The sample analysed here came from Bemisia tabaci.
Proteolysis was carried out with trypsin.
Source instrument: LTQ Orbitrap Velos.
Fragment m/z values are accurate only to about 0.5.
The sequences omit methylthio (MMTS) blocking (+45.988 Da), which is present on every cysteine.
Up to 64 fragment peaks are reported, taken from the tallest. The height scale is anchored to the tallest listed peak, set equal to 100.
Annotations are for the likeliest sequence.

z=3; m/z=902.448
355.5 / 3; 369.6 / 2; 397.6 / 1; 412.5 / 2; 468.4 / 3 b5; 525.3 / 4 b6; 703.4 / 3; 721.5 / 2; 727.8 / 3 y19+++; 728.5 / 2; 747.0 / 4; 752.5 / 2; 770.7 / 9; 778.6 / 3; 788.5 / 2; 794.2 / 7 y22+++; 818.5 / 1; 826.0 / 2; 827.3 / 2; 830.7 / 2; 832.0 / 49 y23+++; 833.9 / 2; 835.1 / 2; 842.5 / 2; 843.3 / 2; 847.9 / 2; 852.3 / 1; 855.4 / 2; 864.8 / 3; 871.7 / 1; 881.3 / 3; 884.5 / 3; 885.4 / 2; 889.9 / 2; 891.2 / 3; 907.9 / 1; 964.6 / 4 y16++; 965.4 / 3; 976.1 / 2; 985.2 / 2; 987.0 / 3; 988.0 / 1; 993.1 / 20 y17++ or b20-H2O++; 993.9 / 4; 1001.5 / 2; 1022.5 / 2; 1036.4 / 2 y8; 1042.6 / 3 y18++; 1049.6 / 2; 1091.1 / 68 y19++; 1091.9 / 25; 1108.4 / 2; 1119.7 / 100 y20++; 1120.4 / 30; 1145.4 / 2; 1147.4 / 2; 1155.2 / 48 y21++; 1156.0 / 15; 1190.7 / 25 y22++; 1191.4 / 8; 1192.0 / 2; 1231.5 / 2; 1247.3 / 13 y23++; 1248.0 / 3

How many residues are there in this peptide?
25 residues long.

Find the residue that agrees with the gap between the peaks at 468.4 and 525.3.
The gap amounts to 56.9; the matching residue is glycine (G) at residue mass 57.0.

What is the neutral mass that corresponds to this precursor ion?
By the relation M = (m/z − 1.00728) × 3, M is 2704.322 Da.

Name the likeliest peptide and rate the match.
LVIAAGPVGLMQAACDIAFDYVHER
Conf.: 0.99

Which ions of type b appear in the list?
b5 and b6.